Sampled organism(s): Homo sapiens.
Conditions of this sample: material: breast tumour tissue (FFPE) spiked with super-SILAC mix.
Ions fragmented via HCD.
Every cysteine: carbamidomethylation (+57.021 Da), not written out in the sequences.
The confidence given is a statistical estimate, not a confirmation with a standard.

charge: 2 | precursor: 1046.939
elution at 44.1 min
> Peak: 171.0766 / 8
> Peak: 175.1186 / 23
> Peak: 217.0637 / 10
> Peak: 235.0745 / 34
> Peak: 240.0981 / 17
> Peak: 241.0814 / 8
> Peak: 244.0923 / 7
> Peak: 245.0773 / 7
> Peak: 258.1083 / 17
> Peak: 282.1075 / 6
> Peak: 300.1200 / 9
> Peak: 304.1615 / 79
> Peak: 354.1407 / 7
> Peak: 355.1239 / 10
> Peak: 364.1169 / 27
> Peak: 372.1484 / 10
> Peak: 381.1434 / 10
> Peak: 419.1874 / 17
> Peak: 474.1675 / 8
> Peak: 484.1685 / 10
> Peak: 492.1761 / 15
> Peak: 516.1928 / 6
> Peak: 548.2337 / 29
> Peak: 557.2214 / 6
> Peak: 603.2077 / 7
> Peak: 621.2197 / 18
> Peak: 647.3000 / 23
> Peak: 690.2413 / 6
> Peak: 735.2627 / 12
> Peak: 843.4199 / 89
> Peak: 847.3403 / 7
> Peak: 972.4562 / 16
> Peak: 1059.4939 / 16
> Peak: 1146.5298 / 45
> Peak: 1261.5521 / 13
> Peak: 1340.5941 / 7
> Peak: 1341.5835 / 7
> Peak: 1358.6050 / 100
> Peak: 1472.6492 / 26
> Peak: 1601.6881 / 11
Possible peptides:
* M(+15.99)SEQENPDSSEPVVEDER - 0.99
Modified residues: oxidation on M1
Elemental formula: C82H129N23O39S
Cleavages seen: 15 of 17
Organism: Homo sapiens
Order taken from the database: M1-S2, P12-V13
Fragment assignments: y12 = 1358.6050; y7 = 843.4199; y2 = 304.1615; y10 = 1146.5298; b2 = 235.0745; y4 = 548.2337; b3 = 364.1169; y13 = 1472.6492; y5 = 647.3000; y1 = 175.1186; b5 = 621.2197; int. EQ-H2O = 240.0981; y3 = 419.1874; int. EQ = 258.1083; y8 = 972.4562; y9 = 1059.4939; b4 = 492.1761; y11 = 1261.5521; b6 = 735.2627; y14 = 1601.6881; b2-H2O = 217.0637; int. QEN = 372.1484; b3-CH4SO = 300.1200; b2-CH4SO = 171.0766; b4-H2O = 474.1675; y12-NH3 = 1341.5835; int. ED = 245.0773; b5-H2O = 603.2077; y12-H2O = 1340.5941; int. EN = 244.0923; int. QEN-H2O = 354.1407; int. PDSSE = 516.1928; b5-CH4SO = 557.2214